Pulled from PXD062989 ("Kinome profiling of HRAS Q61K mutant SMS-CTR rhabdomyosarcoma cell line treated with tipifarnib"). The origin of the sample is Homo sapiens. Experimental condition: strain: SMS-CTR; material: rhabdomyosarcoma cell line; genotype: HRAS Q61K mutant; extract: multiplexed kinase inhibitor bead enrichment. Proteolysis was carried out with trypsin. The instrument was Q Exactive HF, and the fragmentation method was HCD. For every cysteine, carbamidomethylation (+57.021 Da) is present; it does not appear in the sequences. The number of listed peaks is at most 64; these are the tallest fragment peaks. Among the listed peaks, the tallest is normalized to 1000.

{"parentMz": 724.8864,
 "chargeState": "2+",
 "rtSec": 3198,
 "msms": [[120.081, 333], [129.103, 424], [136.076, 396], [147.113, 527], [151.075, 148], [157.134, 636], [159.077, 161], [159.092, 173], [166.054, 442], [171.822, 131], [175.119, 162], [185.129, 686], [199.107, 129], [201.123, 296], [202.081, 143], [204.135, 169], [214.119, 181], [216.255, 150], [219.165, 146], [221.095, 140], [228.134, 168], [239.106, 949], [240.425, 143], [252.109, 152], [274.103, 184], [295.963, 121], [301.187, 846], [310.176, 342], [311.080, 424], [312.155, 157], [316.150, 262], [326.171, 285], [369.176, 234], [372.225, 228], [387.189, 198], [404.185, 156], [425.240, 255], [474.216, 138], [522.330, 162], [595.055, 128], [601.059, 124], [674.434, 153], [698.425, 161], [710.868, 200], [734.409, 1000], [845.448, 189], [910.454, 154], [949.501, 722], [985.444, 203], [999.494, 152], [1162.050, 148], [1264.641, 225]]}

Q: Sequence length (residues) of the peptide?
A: 13 residues long.

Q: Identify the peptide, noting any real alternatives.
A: LASDLSQPDLVYK
Certainty: 0.99

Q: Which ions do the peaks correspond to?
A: y1-H2O = 129.103, imm Y = 136.076, y1 = 147.113, a2 = 157.134, b2 = 185.129, internal ASD = 274.103, y2 = 310.176, internal SDL = 316.150, internal PDL = 326.171, b4-H2O = 369.176, b4 = 387.189, internal PDLV = 425.240, y4 = 522.330, y6 = 734.409, y7-NH3 = 845.448, y8 = 949.501, y11 = 1264.641

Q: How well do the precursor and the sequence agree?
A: Compared with the calculated m/z (724.8852), the error amounts to +1.6 ppm.

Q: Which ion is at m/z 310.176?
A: The peak at m/z 310.176 comes from y2, that is, the last 2 residues (YK), charge 1+.